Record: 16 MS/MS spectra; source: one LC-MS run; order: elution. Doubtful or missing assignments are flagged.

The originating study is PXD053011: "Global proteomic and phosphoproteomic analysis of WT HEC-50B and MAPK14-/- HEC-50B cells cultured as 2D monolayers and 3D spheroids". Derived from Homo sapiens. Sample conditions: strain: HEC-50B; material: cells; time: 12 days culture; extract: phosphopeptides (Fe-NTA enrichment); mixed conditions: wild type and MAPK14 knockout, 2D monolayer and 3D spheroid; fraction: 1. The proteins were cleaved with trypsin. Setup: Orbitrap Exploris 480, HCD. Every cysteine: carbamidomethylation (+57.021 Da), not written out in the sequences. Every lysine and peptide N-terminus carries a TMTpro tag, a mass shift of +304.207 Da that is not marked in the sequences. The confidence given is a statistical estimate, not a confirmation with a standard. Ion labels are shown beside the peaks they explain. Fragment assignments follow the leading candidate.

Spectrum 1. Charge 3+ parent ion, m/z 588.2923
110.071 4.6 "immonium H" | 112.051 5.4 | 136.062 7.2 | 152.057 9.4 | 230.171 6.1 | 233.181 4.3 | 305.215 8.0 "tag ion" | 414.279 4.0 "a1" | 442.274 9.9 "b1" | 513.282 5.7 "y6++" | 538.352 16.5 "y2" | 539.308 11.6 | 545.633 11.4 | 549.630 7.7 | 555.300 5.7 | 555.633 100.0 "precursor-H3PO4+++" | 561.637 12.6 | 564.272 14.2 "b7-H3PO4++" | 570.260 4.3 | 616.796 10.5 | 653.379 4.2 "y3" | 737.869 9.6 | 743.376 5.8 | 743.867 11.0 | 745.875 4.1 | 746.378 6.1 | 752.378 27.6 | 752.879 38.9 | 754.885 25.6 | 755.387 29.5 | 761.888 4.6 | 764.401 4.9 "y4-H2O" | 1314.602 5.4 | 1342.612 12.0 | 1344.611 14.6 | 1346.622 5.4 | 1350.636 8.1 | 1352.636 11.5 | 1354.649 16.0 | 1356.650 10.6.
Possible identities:
1. HES[+79.9663]SREDSK, fairly confident
2. HESS[+79.9663]REDSK, doubtful
Positional isomers that this scan does not fully resolve.

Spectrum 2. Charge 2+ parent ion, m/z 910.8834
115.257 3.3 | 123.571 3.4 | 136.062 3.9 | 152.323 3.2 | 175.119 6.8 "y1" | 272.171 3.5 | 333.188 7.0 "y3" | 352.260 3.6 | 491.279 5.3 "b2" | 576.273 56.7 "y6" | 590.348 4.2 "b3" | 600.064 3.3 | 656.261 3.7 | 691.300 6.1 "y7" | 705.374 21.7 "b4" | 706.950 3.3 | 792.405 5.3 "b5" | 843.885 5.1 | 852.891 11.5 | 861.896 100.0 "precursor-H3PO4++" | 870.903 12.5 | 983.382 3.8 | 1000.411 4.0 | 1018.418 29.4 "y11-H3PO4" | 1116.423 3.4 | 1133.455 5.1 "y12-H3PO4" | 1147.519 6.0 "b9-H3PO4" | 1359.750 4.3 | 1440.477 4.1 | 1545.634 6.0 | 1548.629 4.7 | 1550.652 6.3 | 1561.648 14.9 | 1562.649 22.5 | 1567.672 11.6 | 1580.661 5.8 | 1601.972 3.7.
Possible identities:
1. GEVDSNGS[+79.9663]DGGEASR, fairly confident

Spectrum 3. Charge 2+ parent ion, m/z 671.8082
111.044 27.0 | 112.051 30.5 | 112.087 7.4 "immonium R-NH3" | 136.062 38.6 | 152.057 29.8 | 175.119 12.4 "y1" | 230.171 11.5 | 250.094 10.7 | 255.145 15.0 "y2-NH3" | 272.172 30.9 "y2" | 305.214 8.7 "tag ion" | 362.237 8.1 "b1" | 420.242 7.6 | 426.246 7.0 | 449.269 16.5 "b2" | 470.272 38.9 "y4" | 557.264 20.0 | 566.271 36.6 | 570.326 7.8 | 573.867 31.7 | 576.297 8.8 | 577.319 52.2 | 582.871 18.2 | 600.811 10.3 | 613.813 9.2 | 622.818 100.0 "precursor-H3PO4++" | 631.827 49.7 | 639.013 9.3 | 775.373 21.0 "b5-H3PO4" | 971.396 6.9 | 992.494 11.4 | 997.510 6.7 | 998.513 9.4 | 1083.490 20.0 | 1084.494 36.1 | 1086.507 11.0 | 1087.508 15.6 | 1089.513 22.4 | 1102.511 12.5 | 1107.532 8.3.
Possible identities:
1. GSPCS[+79.9663]PTPR, confident

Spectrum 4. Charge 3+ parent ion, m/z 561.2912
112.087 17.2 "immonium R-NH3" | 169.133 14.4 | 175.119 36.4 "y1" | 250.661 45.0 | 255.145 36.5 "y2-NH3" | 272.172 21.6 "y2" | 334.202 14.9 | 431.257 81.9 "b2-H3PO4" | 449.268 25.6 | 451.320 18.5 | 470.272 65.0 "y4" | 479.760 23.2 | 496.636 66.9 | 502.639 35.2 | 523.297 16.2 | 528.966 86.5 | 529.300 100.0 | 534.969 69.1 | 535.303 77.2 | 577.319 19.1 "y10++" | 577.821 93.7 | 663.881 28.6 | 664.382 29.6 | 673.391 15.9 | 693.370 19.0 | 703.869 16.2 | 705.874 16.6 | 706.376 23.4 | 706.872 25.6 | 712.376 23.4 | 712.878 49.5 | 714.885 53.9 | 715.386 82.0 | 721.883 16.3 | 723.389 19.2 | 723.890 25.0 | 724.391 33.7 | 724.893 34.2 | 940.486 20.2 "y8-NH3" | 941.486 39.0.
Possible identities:
1. GS[+79.9663]PVTTREPTPR, fairly confident

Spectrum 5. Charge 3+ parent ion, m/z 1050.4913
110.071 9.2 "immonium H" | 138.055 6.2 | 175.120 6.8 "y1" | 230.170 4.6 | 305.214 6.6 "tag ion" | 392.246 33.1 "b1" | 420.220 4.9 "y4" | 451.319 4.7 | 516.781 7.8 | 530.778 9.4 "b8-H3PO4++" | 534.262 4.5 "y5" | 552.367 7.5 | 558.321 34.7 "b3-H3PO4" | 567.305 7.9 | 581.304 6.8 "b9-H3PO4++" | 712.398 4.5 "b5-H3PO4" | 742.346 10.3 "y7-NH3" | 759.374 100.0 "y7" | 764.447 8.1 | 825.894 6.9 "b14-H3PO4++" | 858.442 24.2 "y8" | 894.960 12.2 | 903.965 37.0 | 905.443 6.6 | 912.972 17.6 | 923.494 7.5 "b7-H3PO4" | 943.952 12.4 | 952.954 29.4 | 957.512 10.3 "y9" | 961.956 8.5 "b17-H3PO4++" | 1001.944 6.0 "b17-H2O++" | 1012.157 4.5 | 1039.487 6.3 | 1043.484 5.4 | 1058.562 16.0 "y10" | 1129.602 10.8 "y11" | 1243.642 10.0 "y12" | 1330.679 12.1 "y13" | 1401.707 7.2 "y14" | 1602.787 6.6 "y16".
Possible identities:
1. SPS[+79.9663]PGPNHTSNSSNASNATVVPQNSSAR, confident

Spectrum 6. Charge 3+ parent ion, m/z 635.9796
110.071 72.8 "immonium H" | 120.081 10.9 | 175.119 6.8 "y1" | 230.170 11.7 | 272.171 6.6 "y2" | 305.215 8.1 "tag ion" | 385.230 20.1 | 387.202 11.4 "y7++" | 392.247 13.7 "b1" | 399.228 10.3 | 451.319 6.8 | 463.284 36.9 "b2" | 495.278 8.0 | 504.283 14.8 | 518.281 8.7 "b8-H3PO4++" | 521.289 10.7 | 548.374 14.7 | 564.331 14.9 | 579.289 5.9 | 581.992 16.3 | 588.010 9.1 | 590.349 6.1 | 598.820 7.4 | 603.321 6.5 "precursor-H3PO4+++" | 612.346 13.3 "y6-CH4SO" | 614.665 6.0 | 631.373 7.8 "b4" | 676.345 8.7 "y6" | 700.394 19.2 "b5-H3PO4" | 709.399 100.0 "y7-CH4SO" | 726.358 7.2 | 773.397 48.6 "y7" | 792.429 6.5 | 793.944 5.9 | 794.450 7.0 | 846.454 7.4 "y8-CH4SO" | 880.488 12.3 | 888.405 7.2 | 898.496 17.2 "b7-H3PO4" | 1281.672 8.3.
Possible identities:
1. SAPAS[+79.9663]PTHPGLM[+15.9949]SPR, fairly confident

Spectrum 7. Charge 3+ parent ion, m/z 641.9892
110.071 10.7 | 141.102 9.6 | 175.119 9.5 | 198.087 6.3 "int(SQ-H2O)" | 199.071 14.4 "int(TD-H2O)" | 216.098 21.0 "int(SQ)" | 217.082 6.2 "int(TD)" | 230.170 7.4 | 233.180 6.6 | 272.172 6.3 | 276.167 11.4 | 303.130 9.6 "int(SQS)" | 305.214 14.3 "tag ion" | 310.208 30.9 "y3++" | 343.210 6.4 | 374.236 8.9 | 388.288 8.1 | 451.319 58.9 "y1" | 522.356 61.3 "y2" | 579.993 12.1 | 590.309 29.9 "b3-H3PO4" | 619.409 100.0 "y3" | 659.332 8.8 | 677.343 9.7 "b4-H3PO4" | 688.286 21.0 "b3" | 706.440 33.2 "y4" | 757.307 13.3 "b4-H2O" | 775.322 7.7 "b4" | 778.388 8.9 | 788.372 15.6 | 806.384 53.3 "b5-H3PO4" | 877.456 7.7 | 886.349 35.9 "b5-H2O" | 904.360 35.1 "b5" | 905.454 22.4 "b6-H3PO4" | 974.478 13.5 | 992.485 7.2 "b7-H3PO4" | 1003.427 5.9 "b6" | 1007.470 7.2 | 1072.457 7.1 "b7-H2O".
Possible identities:
1. S[+79.9663]TDSEVSQSPAK, leaning
2. ST[+79.9663]DSEVSQSPAK, doubtful
Positional isomers that this scan does not fully resolve.

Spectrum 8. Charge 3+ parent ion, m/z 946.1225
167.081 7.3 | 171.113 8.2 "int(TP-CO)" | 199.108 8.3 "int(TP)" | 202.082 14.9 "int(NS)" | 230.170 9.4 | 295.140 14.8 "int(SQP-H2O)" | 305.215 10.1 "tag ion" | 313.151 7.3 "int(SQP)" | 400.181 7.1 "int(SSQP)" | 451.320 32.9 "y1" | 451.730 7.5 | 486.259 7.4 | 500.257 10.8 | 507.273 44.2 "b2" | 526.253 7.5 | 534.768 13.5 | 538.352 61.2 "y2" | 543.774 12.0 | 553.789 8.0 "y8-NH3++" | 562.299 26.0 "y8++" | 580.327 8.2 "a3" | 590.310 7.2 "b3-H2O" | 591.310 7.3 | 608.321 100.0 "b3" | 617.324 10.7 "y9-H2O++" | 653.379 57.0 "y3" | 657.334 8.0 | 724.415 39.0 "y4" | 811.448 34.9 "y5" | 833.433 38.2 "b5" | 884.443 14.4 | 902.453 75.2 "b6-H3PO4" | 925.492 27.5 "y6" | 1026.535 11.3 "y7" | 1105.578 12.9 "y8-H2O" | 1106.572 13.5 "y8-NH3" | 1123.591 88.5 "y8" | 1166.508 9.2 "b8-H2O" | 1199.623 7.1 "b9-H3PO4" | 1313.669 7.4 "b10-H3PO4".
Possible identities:
1. SDTPQS[+79.9663]PSLNSSQPTNSADSK, confident

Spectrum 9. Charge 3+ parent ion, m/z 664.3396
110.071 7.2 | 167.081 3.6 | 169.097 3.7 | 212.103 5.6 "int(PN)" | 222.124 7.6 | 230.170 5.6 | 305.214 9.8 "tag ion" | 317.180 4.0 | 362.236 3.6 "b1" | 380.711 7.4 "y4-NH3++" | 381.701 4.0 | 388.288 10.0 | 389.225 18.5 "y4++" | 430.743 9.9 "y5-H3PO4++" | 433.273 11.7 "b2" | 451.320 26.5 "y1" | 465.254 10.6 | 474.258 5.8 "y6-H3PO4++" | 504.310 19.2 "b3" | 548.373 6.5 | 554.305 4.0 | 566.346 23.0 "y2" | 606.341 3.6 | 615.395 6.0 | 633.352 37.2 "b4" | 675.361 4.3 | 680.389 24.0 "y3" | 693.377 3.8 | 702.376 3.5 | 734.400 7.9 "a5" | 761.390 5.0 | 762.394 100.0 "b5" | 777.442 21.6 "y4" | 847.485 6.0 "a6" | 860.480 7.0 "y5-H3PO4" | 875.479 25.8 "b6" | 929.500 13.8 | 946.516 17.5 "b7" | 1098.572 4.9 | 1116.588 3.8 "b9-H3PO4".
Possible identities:
1. GAAEELAST[+79.9663]PNDK, confident

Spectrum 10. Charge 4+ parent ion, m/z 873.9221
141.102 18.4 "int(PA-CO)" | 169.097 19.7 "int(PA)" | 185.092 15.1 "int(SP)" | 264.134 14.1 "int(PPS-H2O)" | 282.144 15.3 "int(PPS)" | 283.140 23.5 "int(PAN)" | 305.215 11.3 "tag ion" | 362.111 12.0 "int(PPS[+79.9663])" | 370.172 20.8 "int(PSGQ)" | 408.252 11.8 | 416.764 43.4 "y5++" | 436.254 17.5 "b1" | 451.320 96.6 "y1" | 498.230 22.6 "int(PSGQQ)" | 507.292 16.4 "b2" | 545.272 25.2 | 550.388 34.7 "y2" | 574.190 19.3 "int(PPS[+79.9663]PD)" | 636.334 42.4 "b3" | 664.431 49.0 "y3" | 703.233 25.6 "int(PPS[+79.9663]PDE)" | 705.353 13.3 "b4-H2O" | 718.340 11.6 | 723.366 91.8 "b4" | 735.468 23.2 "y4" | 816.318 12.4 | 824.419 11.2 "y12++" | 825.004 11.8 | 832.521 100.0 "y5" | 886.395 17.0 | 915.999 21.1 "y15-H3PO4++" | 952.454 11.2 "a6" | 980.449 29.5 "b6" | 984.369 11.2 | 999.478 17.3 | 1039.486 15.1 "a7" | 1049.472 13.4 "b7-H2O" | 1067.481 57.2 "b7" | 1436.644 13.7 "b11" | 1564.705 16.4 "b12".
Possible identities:
1. MAESPCSPSGQQPPSPPS[+79.9663]PDELPANVK, fairly confident
2. MAESPCSPSGQQPPS[+79.9663]PPSPDELPANVK, doubtful
Positional isomers that this scan does not fully resolve.

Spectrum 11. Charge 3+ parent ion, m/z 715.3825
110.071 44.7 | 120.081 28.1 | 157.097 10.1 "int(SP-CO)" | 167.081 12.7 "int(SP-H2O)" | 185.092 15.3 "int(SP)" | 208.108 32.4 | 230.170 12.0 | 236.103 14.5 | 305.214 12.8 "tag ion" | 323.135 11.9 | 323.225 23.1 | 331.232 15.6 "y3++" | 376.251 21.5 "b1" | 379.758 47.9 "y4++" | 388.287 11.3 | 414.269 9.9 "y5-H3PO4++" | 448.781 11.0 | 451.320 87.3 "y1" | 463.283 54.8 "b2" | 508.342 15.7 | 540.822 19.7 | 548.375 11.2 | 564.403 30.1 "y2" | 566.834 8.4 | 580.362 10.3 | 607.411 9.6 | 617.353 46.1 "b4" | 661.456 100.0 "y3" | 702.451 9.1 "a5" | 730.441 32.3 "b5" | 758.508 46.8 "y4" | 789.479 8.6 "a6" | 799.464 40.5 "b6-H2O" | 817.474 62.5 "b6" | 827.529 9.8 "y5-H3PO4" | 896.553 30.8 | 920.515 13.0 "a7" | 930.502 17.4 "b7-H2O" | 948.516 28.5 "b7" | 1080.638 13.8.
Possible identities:
1. ASPGLSMPSSS[+79.9663]PPIK, fairly confident
2. ASPGLSMPS[+79.9663]SSPPIK, doubtful
Positional isomers that this scan does not fully resolve.

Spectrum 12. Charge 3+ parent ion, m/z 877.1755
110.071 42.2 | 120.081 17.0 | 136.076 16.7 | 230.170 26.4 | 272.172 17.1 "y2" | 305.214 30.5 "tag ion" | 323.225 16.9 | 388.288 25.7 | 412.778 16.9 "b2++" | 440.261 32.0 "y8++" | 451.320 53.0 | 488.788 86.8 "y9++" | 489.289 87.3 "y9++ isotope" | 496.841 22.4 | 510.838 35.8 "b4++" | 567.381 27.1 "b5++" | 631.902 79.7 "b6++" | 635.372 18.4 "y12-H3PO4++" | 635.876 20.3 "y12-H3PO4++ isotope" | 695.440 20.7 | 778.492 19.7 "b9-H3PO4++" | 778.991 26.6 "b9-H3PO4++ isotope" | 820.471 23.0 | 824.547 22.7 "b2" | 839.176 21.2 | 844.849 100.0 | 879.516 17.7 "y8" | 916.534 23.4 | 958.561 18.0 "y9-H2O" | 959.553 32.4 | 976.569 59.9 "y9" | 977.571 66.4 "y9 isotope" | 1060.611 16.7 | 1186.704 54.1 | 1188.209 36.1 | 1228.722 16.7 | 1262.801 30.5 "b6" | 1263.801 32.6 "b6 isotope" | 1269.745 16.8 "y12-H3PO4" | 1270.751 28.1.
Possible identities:
1. SKPVLEPLT[+79.9663]PPLGSPRPR, fairly confident

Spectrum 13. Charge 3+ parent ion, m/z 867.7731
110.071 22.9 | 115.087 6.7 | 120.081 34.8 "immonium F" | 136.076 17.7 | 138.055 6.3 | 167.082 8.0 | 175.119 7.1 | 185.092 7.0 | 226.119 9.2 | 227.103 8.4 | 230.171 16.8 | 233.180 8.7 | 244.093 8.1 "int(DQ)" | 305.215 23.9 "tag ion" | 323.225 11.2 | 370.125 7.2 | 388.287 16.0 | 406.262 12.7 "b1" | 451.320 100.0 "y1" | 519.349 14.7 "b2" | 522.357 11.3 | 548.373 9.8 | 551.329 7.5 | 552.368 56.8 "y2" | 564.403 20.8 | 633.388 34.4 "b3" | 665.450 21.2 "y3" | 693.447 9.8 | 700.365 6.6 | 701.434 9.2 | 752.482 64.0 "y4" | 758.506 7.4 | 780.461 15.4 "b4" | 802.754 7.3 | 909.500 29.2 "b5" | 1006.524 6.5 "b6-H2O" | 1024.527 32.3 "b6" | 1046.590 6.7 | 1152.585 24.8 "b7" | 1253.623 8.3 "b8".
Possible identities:
1. TLNFEDQTS[+79.9663]TDNVSITK, tentative
2. TLNFEDQTST[+79.9663]DNVSITK, doubtful
3. TLNFEDQT[+79.9663]STDNVSITK, doubtful
Positional isomers that this scan does not fully resolve.

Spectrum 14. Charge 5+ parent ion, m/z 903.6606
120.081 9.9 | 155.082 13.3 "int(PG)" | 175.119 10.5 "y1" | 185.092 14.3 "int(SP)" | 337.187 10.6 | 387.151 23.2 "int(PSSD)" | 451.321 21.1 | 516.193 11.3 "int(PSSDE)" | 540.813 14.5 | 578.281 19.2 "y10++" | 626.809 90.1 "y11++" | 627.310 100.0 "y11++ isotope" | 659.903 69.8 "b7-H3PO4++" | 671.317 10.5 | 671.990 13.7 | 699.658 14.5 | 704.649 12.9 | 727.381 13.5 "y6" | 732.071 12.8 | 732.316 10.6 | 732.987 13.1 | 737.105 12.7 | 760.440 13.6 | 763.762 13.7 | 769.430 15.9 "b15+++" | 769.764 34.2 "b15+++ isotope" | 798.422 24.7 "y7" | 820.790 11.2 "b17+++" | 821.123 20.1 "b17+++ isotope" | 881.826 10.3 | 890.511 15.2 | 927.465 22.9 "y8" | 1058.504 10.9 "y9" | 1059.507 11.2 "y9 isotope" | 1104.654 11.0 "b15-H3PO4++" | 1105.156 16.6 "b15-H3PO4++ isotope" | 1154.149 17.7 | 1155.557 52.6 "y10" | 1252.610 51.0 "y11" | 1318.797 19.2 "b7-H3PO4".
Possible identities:
1. NS[+79.9663]PVTKTPPRDLPTIPGVTSPSSDEPPMEASQSHLR, leaning
2. NSPVTKT[+79.9663]PPRDLPTIPGVTSPSSDEPPMEASQSHLR, doubtful
Positional isomers that this scan does not fully resolve.

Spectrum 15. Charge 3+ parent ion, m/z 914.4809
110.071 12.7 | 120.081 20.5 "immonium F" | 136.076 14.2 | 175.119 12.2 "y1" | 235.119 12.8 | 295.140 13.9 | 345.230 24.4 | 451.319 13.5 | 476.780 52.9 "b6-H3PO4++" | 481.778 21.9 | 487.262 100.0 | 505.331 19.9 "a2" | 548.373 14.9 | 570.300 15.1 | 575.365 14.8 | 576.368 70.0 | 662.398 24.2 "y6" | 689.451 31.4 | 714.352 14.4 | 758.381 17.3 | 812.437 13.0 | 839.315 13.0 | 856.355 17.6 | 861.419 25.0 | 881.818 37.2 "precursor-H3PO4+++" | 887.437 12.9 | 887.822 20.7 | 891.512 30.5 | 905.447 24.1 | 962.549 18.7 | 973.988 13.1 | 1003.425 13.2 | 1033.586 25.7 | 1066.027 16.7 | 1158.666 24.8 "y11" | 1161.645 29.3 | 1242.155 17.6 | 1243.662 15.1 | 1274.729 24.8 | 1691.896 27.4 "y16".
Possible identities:
1. VERPPS[+79.9663]PFSMAPQASLPPVPPR, tentative

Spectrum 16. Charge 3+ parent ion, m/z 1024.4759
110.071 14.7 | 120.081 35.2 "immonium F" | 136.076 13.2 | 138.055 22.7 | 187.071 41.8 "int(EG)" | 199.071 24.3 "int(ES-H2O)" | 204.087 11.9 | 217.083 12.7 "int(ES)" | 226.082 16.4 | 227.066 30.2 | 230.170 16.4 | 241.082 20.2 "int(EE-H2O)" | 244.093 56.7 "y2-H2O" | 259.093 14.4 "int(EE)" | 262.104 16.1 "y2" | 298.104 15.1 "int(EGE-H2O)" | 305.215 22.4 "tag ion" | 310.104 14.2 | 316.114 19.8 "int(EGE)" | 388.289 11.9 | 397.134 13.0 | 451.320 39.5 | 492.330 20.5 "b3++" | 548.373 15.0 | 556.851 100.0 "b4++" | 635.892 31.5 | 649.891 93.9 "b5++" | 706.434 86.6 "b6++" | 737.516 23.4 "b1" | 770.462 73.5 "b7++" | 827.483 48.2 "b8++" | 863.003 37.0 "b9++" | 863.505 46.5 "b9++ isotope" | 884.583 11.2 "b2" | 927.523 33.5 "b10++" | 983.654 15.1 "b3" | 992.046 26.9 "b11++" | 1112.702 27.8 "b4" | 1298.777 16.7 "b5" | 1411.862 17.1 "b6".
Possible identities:
1. KFVEWLQNAEEESES[+79.9663]EGEEN, tentative
2. KFVEWLQNAEEES[+79.9663]ESEGEEN, tentative
Positional isomers that this scan does not fully resolve.